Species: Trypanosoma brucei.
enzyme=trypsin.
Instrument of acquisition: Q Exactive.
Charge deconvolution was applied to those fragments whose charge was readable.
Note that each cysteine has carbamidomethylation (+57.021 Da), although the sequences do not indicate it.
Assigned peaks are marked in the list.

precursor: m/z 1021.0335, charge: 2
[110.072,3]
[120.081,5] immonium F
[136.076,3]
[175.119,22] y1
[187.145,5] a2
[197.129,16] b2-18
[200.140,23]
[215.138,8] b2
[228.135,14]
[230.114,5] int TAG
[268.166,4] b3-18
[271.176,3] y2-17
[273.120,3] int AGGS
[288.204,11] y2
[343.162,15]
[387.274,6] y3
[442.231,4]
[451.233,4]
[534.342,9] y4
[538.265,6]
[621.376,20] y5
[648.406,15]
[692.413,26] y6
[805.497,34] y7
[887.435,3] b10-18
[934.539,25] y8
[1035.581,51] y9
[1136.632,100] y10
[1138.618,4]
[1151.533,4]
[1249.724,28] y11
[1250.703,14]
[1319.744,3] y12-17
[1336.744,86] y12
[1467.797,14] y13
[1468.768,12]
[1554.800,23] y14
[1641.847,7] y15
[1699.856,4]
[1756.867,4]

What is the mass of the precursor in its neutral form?
Taking the proton mass 1.00728 off the m/z and then multiplying by 2 gives 2040.052 Da.

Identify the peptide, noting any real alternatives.
LTAGGSSMSLTTELASFVLR
Confidence: 99%
Could also be: n/a

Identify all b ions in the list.
b2.

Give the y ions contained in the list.
y1, y2, y3, y4, y5, y6, y7, y8, y9, y10, y11, y12, y13, y14 and y15.

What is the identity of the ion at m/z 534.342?
The ion y4 gives the peak at m/z 534.342; it corresponds to the last 4 residues (FVLR), charge 1+.

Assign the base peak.
m/z 1136.632 is y10: the last 10 residues (TTELASFVLR), charge 1+.